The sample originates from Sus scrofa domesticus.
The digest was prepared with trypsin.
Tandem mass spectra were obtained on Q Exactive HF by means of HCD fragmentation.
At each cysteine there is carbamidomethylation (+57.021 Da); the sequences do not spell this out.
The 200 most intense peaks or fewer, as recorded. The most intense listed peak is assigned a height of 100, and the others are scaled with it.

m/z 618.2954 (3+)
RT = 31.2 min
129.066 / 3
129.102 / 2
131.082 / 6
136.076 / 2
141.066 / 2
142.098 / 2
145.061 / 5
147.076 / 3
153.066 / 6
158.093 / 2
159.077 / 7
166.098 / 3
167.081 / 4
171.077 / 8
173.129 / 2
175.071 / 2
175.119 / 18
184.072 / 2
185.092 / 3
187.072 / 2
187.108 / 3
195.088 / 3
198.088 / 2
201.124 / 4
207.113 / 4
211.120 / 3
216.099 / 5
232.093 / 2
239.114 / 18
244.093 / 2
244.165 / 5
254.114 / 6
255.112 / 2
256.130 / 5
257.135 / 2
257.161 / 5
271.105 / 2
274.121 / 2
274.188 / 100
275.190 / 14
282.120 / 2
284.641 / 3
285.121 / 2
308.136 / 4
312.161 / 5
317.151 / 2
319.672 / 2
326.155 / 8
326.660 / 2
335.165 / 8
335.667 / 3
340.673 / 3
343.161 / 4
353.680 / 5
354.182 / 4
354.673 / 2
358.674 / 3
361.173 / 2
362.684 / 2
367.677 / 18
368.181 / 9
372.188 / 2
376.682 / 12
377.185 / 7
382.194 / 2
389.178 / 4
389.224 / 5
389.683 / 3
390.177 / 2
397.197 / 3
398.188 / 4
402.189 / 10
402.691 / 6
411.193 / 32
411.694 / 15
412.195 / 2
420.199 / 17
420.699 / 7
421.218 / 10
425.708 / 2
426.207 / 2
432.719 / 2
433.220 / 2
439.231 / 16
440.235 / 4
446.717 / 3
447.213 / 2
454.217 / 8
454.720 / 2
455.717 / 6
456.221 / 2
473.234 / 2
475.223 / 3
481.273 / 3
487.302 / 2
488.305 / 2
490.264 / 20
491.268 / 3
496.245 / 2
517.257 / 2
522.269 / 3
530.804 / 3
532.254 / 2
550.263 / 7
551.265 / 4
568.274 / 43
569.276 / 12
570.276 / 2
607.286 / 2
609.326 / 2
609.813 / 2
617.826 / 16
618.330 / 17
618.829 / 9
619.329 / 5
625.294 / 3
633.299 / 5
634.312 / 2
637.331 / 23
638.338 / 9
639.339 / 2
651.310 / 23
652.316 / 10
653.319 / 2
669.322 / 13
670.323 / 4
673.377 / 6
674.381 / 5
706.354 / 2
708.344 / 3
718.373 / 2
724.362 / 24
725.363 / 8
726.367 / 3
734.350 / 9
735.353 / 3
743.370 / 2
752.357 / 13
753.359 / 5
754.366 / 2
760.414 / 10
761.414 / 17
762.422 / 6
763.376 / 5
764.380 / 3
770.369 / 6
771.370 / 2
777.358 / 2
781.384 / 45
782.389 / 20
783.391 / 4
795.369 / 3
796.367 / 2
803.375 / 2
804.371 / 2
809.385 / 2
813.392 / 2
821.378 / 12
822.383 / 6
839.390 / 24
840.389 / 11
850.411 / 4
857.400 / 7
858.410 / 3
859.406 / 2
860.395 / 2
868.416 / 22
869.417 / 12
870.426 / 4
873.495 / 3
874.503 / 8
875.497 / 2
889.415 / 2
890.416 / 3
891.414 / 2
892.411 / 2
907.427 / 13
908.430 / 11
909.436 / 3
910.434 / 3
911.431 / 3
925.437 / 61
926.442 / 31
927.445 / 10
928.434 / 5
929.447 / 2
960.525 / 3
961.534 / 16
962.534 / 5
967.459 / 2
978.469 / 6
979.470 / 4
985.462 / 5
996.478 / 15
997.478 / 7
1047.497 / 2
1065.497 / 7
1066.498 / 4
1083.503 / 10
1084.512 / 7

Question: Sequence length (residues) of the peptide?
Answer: It contains 18 residues.

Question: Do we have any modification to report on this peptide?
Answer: Yes. Modification entry: deamidation on Q5.

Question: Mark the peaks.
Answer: 129.07 internal AG; 131.08 internal SA-CO; 141.07 internal SA-H2O; 145.06 internal GS; 158.09 y1-NH3; 159.08 internal SA; 173.13 internal SL-CO; 175.12 y1; 198.09 internal SAG-H2O; 201.12 internal SL; 211.12 a2; 216.10 internal SAG; 232.09 internal SGS; 239.11 b2; 257.16 y2-NH3; 274.19 y2; 275.19 y2+i; 284.64 b5(2+); 308.14 b3-H2O; 326.16 b6-H2O(2+); 335.17 b6(2+); 335.67 b6(2+)+i; 353.68 y6-H2O(2+); 354.18 y6-H2O(2+)+i; 361.17 internal TTSA; 362.68 y6(2+); 372.19 y3-NH3; 376.68 b7-H2O(2+); 377.19 b7-H2O(2+)+i; 382.19 y7-H2O(2+); 420.20 b8-H2O(2+); 420.70 b8-H2O(2+)+i; 421.22 b4-H2O; 425.71 y8-H2O(2+); 426.21 y8-H2O(2+)+i; 439.23 b4; 440.24 b4+i; 454.22 y9-H2O(2+); 454.72 y9-H2O(2+)+i; 455.72 b9-H2O(2+); 456.22 b9-H2O(2+)+i; 473.23 y4-NH3; 490.26 y4; 491.27 y4+i; 550.26 b5-H2O; 551.27 b5-H2O+i; 568.27 b5; 569.28 b5+i; 570.28 b5+2i; 637.33 y5; 638.34 y5+i; 639.34 y5+2i; 651.31 b6-H2O; 652.32 b6-H2O+i; 653.32 b6-H2O+2i; 669.32 b6; 670.32 b6+i; 706.35 y6-H2O; 724.36 y6; 725.36 y6+i; 726.37 y6+2i; 752.36 b7-H2O; 753.36 b7-H2O+i; 754.37 b7-H2O+2i; 763.38 y7-H2O; 764.38 y7-H2O+i; 770.37 b7; 771.37 b7+i; 781.38 y7; 782.39 y7+i; 783.39 y7+2i; 839.39 b8-H2O; 840.39 b8-H2O+i; 850.41 y8-H2O; 857.40 b8; 858.41 b8+i; 859.41 b8+2i; 868.42 y8; 869.42 y8+i; 870.43 y8+2i; 907.43 y9-H2O; 908.43 y9-H2O+i; 909.44 y9-H2O+2i; 910.43 b9-H2O; 911.43 b9-H2O+i; 925.44 y9; 926.44 y9+i; 927.45 y9+2i; 928.43 b9; 978.47 y10-H2O; 979.47 y10-H2O+i; 985.46 b10; 996.48 y10; 997.48 y10+i; 1065.50 y11-H2O; 1066.50 y11-H2O+i; 1083.50 y11; 1084.51 y11+i

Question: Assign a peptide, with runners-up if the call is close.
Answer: HTSLQ[Deamidated]TTSAGSGSFTDVR - very strong

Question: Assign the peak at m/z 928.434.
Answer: The annotation at m/z 928.434 is b9, which stands for the first 9 residues (HTSLQTTSA), charge 1+.